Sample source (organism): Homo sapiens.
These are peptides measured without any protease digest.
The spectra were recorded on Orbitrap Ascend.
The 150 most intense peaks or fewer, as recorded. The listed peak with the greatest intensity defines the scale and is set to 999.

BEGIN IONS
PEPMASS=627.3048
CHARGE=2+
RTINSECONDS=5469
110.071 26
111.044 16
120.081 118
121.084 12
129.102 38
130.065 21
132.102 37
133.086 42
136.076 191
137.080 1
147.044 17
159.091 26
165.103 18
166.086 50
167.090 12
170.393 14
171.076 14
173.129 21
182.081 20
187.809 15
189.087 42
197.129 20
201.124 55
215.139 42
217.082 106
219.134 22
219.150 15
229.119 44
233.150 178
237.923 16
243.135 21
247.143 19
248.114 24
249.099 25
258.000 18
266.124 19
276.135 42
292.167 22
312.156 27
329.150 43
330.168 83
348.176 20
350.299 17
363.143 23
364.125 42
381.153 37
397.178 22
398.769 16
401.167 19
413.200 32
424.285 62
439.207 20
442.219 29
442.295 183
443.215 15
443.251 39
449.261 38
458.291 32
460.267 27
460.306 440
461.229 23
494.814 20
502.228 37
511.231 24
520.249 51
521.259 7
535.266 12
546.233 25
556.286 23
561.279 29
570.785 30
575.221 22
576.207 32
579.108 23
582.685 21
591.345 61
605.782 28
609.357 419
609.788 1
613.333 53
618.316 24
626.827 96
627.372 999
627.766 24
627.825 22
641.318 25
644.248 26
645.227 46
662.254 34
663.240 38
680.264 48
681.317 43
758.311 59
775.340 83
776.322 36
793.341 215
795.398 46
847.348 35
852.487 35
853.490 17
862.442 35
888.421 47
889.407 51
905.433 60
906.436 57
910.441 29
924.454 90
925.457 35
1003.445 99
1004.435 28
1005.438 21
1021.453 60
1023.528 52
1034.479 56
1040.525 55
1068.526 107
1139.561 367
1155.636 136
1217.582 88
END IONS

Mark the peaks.
132.102 is y1 +L, 233.150 is y2 +T, 348.176 is y3 +D, 266.124 is b2 +QH, 381.153 is b3 +D, 680.264 is b6 +PDS, 793.341 is b7 +I, 397.178 is b7^2, 1021.453 is b9 +LD, 511.231 is b9^2, 215.139 is y2-18, 330.168 is y3-18, 443.251 is y4-18, 248.114 is b2-18, 249.099 is b2-17, 363.143 is b3-18, 364.125 is b3-17, 575.221 is b5-18, 576.207 is b5-17, 662.254 is b6-18, 663.240 is b6-17, 775.340 is b7-18, 776.322 is b7-17, 888.421 is b8-18, 889.407 is b8-17, 1003.445 is b9-18, 1004.435 is b9-17, 502.228 is b9-18^2, 413.200 is int PDSI, 641.318 is int PDSILD, 110.071 is immonium H, 1005.438 is b9-17+i

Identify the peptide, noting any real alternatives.
QHDPDSILDTL
Match confidence: 99%

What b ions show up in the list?
b2, b3, b6, b7 and b9.